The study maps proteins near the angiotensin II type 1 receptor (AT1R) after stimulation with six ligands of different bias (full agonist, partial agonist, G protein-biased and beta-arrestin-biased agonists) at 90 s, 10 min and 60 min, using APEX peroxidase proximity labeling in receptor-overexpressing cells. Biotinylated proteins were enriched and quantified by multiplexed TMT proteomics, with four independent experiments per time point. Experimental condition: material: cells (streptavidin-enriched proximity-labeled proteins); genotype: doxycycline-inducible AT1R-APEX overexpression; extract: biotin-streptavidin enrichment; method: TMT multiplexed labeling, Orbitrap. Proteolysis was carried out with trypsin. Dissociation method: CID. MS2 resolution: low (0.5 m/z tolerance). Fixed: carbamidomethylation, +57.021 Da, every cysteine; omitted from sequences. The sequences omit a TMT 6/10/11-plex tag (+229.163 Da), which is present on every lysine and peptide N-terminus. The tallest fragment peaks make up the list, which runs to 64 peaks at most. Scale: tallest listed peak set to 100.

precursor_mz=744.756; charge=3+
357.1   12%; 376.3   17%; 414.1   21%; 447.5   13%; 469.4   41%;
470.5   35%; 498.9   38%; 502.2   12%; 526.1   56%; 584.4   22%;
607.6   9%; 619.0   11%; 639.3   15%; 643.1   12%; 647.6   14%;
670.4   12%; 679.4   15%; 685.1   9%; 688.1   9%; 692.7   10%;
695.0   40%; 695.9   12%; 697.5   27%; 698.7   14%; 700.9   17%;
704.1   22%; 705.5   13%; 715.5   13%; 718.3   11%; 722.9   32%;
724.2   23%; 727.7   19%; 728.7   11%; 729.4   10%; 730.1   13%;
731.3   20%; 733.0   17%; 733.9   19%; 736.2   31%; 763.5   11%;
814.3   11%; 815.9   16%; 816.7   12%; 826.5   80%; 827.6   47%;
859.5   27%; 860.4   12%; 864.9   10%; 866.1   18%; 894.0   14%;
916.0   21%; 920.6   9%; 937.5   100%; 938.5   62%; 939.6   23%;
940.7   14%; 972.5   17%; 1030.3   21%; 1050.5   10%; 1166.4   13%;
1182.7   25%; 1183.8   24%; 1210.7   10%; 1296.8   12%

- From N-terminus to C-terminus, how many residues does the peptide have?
  19 residues long.

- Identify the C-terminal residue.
  R, that is, arginine.

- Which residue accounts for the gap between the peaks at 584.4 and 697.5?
  gap=113.1; residue=leucine or isoleucine (L/I); residue mass=113.1

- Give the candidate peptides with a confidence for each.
  IAVALEIGADLPSNHVIDR - very high, 99%

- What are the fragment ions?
  937.5 is y8 | 826.5 is b6 | 938.5 is y8 iso1 | 526.1 is y9++ | 827.6 is b6 iso1 | 469.4 is y8++ | 695.0 is y13-H2O++ | 498.9 is b8++ | 697.5 is b5 | 1182.7 is b10 | 584.4 is b4 | 704.1 is y13++ | 916.0 is b16++ | 866.1 is b15++ | 972.5 is b17++ | 639.3 is y5 | 647.6 is y12++ | 502.2 is y4 | 619.0 is y11++ | 1050.5 is y9

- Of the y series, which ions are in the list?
  y4, y5, y8, y9, y11, y12 and y13.

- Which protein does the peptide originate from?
  Protein arginine N-methyltransferase 5 (PRMT5, O14744), residues 202 to 220.